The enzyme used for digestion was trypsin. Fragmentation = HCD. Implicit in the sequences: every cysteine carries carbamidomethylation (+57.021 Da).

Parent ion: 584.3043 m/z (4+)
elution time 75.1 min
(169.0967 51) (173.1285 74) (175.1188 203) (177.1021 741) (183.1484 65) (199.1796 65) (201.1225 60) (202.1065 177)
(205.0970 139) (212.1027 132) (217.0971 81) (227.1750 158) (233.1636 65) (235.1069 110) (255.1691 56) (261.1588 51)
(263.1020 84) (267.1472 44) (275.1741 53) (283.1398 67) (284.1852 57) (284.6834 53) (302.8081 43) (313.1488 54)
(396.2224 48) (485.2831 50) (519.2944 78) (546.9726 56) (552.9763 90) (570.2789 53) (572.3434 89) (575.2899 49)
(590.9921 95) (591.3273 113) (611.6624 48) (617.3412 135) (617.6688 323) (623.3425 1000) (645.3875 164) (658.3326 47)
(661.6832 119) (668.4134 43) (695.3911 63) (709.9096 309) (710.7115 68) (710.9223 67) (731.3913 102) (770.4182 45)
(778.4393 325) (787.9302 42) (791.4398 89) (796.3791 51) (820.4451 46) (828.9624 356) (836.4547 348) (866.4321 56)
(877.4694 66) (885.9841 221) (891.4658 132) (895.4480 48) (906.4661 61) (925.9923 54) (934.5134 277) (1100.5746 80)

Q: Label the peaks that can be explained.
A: 175.1188 -> y1 | 177.1021 -> a2 | 199.1796 -> int(LL-CO) | 205.0970 -> b2 | 212.1027 -> int(PN) | 227.1750 -> int(LL) | 235.1069 -> int(FD-CO) | 263.1020 -> int(FD) | 313.1488 -> int(PNT) | 519.2944 -> y12+++ | 552.9763 -> y13+++ | 590.9921 -> y14+++ | 591.3273 -> y14+++ isotope | 623.3425 -> y15+++ | 645.3875 -> y10++ | 661.6832 -> y16+++ | 668.4134 -> y5-NH3 | 709.9096 -> y11++ | 710.7115 -> y17+++ | 778.4393 -> y12++ | 820.4451 -> y13-NH3++ | 828.9624 -> y13++ | 877.4694 -> y14-NH3++ | 885.9841 -> y14++ | 925.9923 -> y15-NH3++ | 934.5134 -> y15++

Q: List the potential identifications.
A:
1. GFFDPNTHENLTYLQLLRR - 0.99